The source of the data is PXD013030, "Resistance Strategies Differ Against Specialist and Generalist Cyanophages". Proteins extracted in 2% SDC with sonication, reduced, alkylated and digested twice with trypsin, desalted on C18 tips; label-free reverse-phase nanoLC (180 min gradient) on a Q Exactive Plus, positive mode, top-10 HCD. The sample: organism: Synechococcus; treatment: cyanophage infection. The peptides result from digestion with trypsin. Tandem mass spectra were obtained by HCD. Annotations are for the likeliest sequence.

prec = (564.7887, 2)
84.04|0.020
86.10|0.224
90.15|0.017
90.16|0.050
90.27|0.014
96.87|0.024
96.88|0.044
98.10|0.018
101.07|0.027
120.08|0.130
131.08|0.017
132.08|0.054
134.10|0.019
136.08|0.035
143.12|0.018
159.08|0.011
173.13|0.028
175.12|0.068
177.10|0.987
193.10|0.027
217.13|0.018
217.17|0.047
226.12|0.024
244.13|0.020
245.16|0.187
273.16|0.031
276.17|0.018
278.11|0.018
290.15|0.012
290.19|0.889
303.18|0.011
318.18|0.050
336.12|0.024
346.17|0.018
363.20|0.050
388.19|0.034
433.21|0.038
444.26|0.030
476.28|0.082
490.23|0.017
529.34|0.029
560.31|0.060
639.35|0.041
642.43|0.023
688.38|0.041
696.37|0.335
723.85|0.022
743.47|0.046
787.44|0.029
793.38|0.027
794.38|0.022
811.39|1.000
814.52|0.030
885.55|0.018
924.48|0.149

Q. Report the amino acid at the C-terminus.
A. Arginine, i.e. R.

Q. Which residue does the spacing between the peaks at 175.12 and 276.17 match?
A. gap=101.05; residue=threonine (T); residue mass=101.05

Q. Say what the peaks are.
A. imm L/I 86.10, imm F 120.08, imm Y 136.08, y1 175.12, a1 177.10, y2 276.17, a2 290.19, b2 318.18, int(DGY) 336.12, y3-NH3 346.17, y3 363.20, b3 433.21, y4 476.28, b4 490.23, y5 639.35, y6 696.37, y7-H2O 793.38, y7 811.39, y8 924.48

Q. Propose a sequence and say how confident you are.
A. [+57.0215]-FIDGYLSTR
Estimated confidence: 0.85

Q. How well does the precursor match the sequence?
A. +1.5 ppm, based on a calculated m/z of 564.7878.

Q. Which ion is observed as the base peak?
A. The peak at m/z 811.39 is y7: the last 7 residues (DGYLSTR), charge 1+.

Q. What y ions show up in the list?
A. y1, y2, y3, y4, y5, y6, y7 and y8.

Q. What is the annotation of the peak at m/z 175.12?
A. Identity of m/z 175.12: y1 - the last residue (R), charge 1+.